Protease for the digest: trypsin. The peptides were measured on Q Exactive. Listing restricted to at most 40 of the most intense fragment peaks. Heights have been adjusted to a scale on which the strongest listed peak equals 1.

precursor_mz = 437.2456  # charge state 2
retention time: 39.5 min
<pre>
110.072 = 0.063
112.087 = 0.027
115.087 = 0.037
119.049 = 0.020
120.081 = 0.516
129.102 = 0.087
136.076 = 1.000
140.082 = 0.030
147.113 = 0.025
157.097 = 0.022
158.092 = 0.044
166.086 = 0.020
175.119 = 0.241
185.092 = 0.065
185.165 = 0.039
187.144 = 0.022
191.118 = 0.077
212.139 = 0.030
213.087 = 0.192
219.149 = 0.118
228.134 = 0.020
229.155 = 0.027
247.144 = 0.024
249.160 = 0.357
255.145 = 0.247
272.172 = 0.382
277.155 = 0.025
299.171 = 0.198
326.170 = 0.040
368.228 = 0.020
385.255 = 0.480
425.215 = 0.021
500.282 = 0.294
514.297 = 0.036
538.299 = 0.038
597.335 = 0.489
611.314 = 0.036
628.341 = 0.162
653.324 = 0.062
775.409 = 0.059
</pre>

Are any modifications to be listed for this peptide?
No, nothing to report.

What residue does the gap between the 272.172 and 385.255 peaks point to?
Spacing 113.083 -> leucine or isoleucine (L/I), residue mass 113.084.

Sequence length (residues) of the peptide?
It has 7 residues.

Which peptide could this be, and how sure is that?
- LYPDIPR - 98%

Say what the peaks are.
175.119 y1+, 272.172 y2+, 385.255 y3+, 500.282 y4+, 597.335 y5+, 299.171 y5++, 277.155 b2+, 158.092 y1-NH3+, 255.145 y2-NH3+, 368.228 y3-NH3+, 249.160 a2+, 185.092 int. PD-CO, 213.087 int. PD, 326.170 int. PDI, 112.087 imm. R-NH3, 136.076 imm. Y

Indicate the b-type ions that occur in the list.
b2.

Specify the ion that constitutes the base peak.
Identity of m/z 136.076: imm. Y - the immonium ion of tyrosine.

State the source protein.
Peptidyl-prolyl cis-trans isomerase (Synpcc7942_0653, Q31QI4), residues 44 to 50.